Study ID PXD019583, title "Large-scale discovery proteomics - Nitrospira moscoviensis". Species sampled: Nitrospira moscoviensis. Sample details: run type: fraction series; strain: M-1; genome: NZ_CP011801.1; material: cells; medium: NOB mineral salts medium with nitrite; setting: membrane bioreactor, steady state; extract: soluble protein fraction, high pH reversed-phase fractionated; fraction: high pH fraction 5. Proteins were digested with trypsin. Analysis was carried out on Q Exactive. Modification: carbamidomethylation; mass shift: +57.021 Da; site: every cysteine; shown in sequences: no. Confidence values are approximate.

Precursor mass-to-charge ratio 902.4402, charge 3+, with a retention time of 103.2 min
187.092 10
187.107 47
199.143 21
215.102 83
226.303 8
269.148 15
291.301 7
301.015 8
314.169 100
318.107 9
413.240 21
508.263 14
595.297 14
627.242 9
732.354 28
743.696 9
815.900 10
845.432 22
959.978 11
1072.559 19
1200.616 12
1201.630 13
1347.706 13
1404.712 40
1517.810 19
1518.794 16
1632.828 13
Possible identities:
- DVVVMAGDGGTADIGFQQVLHSWFR, 0.99
Formula: C121H181N33O36S
Intensity explained: 81%
Cleavages seen: 14 of 24
From protein: 2-oxoacid:ferredoxin oxidoreductase, beta subunit (forB, A0A0K2G8D4)
Protein positions: 122-146
Neutral mass: 2704.299 Da
Residues the ladder does not order: D1-V2, M5-D8, G9-A12, Q18-V19, W23-R25
Peak annotations: [(187.107, "a2"), (199.143, "internal VV"), (215.102, "b2"), (314.169, "b3"), (413.240, "b4"), (508.263, "y3"), (595.297, "y4"), (732.354, "y5"), (845.432, "y6"), (959.978, "y17^2"), (1072.559, "y8"), (1200.616, "y9"), (1347.706, "y10"), (1404.712, "y11"), (1517.810, "y12"), (1632.828, "y13")]